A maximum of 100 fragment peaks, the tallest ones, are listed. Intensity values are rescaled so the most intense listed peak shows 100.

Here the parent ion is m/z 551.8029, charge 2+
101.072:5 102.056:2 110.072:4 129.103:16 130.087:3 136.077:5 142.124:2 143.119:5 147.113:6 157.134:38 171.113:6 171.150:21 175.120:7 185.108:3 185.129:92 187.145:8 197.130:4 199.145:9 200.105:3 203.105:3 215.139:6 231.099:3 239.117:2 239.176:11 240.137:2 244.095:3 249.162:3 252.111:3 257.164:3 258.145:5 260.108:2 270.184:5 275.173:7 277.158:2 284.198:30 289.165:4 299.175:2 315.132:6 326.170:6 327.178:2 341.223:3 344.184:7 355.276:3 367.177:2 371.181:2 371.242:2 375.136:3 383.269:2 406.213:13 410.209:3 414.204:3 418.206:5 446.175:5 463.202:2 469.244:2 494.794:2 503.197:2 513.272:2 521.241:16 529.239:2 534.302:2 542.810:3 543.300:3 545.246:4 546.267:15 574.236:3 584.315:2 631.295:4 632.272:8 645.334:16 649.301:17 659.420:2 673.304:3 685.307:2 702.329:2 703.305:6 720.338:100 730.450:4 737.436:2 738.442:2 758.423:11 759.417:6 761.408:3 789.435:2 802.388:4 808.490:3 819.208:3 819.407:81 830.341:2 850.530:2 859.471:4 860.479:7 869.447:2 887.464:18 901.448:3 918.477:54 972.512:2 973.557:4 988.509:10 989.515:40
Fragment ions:
| m/z | ion |
|---|---|
| 147.113 | y1 +K |
| 275.173 | y2 +Q |
| 406.213 | y3 +M |
| 521.241 | y4 +D |
| 649.301 | y5 +Q |
| 720.338 | y6 +A |
| 819.407 | y7 +V |
| 410.209 | y7++ |
| 918.477 | y8 +V |
| 989.515 | y9 +A |
| 185.129 | b2 +IA |
| 284.198 | b3 +V |
| 383.269 | b4 +V |
| 129.103 | y1-H2O |
| 130.087 | y1-NH3 |
| 257.164 | y2-H2O |
| 258.145 | y2-NH3 |
| 631.295 | y5-H2O |
| 632.272 | y5-NH3 |
| 702.329 | y6-H2O |
| 703.305 | y6-NH3 |
| 802.388 | y7-NH3 |
| 901.448 | y8-NH3 |
| 157.134 | a2 |
| 143.119 | int(AV-CO) |
| 171.113 | int(AV) |
| 171.150 | int(VV-CO) |
| 199.145 | int(VV) |
| 200.105 | int(AQ) |
| 244.095 | int(QD) |
| 260.108 | int(MQ) |
| 270.184 | int(AVV) |
| 299.175 | int(VAQ) |
| 315.132 | int(AQD) |
| 341.223 | int(AVVA) |
| 375.136 | int(QDM) |
| 414.204 | int(VAQD) |
| 446.175 | int(AQDM) |
| 503.197 | int(QDMQ) |
| 101.072 | imm. Q |
Assignment: IAVVAQDMQK - near certain, 99%
PTMs: none | Theoretical neutral mass: 1101.5852 Da | Cleavages seen: 9 of 9 | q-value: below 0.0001 | Protein match: NADH oxidase (DEACI_0915, A0A8S0VW01) | Location: 597-606 | Taxon: Acididesulfobacillus acetoxydans | Precursor neutral mass: 1101.591 Da | Residues whose order the peaks leave open: none
Likely also present: ITELVQEGGR (2+), giving y1 175.120, b2 215.139, y3 289.165, b3 344.184, y4 418.206, y5 546.267, y6 645.334, y7 758.423, y8 887.464, y9 988.509

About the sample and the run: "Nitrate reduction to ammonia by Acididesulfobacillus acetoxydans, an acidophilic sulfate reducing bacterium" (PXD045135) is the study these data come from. The sample was prepared from Acididesulfobacillus acetoxydans. Experimental condition: strain: DSM 29876; material: cells; medium: anoxic basal medium with glycerol and yeast extract; time: mid-exponential phase; treatment: nitrate as electron acceptor (20 mM nitrate). Proteolytic enzyme: trypsin. The fragmentation method was HCD, and the measurements were made on Orbitrap Exploris 480.